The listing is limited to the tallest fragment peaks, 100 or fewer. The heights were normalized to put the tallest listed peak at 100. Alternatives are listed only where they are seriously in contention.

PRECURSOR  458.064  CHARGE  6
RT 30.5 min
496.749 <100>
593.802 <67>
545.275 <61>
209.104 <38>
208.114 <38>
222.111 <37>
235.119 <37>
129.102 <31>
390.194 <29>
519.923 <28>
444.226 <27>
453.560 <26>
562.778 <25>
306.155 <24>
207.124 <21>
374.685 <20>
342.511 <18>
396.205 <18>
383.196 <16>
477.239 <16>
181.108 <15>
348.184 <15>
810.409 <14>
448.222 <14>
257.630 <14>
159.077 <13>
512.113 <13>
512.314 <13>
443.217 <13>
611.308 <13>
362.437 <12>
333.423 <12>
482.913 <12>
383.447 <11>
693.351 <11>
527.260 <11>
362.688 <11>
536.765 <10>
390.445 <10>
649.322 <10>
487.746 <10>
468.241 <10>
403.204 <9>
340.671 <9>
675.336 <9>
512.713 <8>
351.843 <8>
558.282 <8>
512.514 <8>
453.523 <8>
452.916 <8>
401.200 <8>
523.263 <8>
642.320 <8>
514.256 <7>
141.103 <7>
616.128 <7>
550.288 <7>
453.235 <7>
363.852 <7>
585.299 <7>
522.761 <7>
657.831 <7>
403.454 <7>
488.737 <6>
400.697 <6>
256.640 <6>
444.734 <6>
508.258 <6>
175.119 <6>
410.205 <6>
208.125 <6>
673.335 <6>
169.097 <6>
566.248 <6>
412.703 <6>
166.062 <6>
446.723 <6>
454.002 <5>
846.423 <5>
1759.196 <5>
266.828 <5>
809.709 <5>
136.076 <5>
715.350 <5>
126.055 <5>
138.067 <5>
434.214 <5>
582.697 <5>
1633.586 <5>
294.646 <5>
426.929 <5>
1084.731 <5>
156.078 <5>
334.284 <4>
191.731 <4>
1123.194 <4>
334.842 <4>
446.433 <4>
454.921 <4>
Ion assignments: 348.184 y6²⁺, 412.703 y7²⁺, 448.222 y8²⁺, 496.749 y9²⁺, 545.275 y10²⁺, 363.852 y10³⁺, 593.802 y11²⁺, 396.205 y11³⁺, 657.831 y12²⁺, 693.351 y13²⁺, 508.258 y14³⁺, 810.409 y15²⁺, 642.320 y18³⁺, 209.104 b2, 306.155 b3, 443.217 b4, 222.111 b4²⁺, 514.256 b5, 257.630 b5²⁺, 611.308 b6, 374.685 b7²⁺, 410.205 b8²⁺, 527.260 b10²⁺, 351.843 b10³⁺, 562.778 b11²⁺, 453.560 b13³⁺, 715.350 b14²⁺, 477.239 b14³⁺, 519.923 b15³⁺, 487.746 y9-H2O²⁺, 536.765 y10-NH3²⁺, 649.322 y12-NH3²⁺, 401.200 b8-H2O²⁺, 181.108 a2, 141.103 AP-CO internal, 169.097 AP internal, 207.124 PH-CO internal, 235.119 PH internal, 434.214 PHAQ internal, 136.076 imm(Y), 208.125 PH-CO internal M+1
Likeliest peptide: HAPHAPHAPHAPHAQPPPAEGGRRYS
Probability: 99%
Modifications: none
Formula: C121H175N43O32
Intensity explained: 59%
Bonds covered: 18 of 25
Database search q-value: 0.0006
Source protein: Ras GTPase-activating protein-binding protein 2 (LOC113493164, A0A7E5VES6)
Organism: Trichoplusia ni
Precursor neutral mass: 2742.340 Da

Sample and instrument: Biological source: Trichoplusia ni. Sample details: strain: High Five cells; material: purified recombinant human UBR4/KCMF1/CALM1 complex with copurified insect proteins; extract: HisTrap affinity and size-exclusion purification. Peptides were produced with Asp-N as the protease. Instrument: Orbitrap Exploris 480; fragmentation: HCD.